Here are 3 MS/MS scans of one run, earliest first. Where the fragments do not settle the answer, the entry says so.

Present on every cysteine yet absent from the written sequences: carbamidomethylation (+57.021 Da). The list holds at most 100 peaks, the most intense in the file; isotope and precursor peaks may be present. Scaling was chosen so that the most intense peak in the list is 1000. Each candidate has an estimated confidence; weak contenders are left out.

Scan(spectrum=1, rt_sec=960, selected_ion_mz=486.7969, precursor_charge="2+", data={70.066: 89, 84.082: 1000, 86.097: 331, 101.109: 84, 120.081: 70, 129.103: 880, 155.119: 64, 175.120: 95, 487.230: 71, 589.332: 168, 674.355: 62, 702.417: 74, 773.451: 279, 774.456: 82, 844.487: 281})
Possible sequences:
- KAAITAE[+14.0157]VR	85%
Mods: methylation on E7
Formula: C42H77N13O13
Monoisotopic mass: 971.5764 Da
Ion assignments: 84.082: immonium K-17; 86.097: immonium L/I; 844.487: y8; 773.451: y7; 589.332: y5; 175.120: y1; 101.109: a1; 774.456: y7 isotope; 702.417: y6

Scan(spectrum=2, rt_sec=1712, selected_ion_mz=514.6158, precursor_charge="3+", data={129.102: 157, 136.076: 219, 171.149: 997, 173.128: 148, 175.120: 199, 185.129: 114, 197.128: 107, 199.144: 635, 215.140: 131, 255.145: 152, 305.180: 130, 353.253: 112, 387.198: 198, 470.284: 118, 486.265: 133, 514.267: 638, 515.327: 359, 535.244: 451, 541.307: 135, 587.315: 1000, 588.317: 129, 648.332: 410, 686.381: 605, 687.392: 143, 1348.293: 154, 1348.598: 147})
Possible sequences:
- VVLASNGSQVTVS[+27.9949]PR	40%
Ion assignments: 587.315: y5; 171.149: a2; 199.144: b2; 686.381: y6; 175.120: y1; 387.198: y3; 255.145: y2-17; 486.265: y4; 588.317: y5 isotope; 185.129: int(LA)

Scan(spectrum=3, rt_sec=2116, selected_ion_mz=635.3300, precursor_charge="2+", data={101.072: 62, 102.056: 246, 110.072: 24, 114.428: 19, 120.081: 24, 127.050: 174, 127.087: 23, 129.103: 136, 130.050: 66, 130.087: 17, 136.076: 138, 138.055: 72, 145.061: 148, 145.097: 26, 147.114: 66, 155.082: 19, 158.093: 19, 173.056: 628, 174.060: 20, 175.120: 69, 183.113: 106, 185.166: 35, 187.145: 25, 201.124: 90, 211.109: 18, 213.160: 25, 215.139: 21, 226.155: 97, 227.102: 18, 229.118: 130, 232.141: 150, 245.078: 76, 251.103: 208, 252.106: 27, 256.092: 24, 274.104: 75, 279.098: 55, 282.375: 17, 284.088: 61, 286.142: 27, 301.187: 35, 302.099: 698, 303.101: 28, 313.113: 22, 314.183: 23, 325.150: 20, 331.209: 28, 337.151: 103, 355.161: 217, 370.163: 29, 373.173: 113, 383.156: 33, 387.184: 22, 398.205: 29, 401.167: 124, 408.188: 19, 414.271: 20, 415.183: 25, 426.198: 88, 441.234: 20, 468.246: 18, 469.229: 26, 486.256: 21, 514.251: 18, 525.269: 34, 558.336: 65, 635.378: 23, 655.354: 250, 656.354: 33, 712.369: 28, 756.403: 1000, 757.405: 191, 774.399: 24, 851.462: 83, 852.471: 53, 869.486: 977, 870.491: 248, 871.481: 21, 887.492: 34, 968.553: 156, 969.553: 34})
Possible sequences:
- GDEVLTN[-17.0265]GGLVGR	75%
Ion assignments: 756.403: y8; 869.486: y9; 302.099: b3; 173.056: b2; 655.354: y7; 870.491: y9 isotope; 102.056: immonium E; 757.405: y8 isotope; 968.553: y10; 232.141: y2; 145.061: a2; 229.118: int(EV); 401.167: b4; 373.173: a4; 201.124: int(EV-28); 245.078: int(DE); 274.104: a3; 175.120: y1; 558.336: y6; 284.088: b3-18; 185.166: int(VL-28); 969.553: y10 isotope; 656.354: y7 isotope; 383.156: b4-18; 303.101: b3 isotope; 331.209: y3; 187.145: int(LT-28); 213.160: int(VL); 256.092: int(TN[-17.0265]G); 314.183: y3-17; 313.113: int(TN[-17.0265]GG); 486.256: a5; 215.139: int(LT); 325.150: int(N[-17.0265]GGL); 174.060: b2 isotope; 158.093: y1-17; 514.251: b5; 211.109: int(EV-18)

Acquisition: The digest was prepared with trypsin. For these spectra the fragmentation method was HCD.